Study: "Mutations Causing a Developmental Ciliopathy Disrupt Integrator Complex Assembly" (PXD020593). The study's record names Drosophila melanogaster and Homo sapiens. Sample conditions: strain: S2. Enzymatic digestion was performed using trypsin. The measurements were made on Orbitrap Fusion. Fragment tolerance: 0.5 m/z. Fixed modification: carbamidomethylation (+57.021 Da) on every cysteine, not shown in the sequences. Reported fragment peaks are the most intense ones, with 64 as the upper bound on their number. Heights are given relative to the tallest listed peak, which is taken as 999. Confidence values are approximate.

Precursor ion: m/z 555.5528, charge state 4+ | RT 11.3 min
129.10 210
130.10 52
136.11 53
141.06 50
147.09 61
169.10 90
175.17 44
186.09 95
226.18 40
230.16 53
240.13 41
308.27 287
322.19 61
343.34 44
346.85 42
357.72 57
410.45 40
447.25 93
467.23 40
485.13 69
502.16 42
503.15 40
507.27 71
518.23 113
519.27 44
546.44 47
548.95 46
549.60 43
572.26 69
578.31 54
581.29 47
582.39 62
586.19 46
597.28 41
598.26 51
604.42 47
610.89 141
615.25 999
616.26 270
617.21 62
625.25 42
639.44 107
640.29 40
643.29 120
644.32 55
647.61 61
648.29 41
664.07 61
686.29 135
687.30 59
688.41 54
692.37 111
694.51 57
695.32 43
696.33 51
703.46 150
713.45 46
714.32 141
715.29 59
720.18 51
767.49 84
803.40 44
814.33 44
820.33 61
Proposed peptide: KTPSSAAAPKPAIGQQAPASGQR [confident]
Mods: none | Formula: C94H159N31O31 | Theoretical neutral mass: 2218.1818 Da | Explained intensity: 57% | Bonds covered: 12 of 22 | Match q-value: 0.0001 | Organism: Drosophila melanogaster | Precursor neutral mass: 2218.182 Da
Fragment assignments: y1 = 175.17, b2 = 230.16, y6++ = 308.27, y4 = 447.25, y5 = 518.23, y5 isotope = 519.27, b6 = 572.26, y6-H2O = 597.28, y6-NH3 = 598.26, b13++ = 610.89, y6 = 615.25, y6 isotope = 616.26, b7-H2O = 625.25, b14++ = 639.44, b7 = 643.29, b7 isotope = 644.32, y7 = 686.29, y7 isotope = 687.30, b15++ = 703.46, b8 = 714.32, b8 isotope = 715.29, b16++ = 767.49, y8 = 814.33